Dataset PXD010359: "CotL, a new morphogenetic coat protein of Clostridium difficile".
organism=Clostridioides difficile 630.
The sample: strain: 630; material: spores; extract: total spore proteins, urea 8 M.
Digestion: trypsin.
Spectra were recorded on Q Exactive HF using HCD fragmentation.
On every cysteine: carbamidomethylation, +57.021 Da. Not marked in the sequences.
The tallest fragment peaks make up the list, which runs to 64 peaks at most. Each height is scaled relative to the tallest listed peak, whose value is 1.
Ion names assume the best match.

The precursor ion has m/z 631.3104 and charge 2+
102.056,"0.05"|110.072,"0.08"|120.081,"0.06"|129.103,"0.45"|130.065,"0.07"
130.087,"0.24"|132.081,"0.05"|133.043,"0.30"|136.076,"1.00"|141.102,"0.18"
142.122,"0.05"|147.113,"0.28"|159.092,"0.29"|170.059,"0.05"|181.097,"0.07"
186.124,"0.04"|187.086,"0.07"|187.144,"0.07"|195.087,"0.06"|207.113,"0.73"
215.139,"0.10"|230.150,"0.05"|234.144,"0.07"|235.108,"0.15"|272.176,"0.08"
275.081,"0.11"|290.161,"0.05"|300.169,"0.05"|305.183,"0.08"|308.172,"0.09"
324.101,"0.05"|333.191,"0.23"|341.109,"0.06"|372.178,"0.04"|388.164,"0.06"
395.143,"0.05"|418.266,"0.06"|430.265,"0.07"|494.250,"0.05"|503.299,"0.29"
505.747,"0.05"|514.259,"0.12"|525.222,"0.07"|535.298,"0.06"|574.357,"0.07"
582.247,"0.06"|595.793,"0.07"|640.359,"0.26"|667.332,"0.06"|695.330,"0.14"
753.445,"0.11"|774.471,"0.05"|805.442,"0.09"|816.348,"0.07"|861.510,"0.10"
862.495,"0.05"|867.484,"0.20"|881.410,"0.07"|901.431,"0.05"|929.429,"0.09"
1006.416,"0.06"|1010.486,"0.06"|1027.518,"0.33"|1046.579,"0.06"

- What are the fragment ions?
  147.113 [y1 +K], 333.191 [y2 +W], 503.299 [y4 +GL], 640.359 [y5 +H], 753.445 [y6 +L], 867.484 [y7 +N], 1027.518 [y8 +C], 514.259 [y8^2], 595.793 [y9^2 +Y], 235.108 [b2 +AY], 395.143 [b3 +C], 816.348 [b7], 929.429 [b8 +L], 129.103 [y1-H2O], 130.087 [y1-NH3], 1010.486 [y8-NH3], 505.747 [y8-NH3^2], 207.113 [a2], 901.431 [a8], 195.087 [internal HG], 272.176 [internal LW-CO], 275.081 [internal CN], 300.169 [internal LW], 308.172 [internal LHG], 324.101 [internal YC], 388.164 [internal CNL], 494.250 [internal HGLW], 525.222 [internal CNLH], 110.072 [immonium H], 133.043 [immonium C(cam)], 136.076 [immonium Y], 159.092 [immonium W]

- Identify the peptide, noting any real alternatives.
  AYCNLHGLWK
Match confidence: confident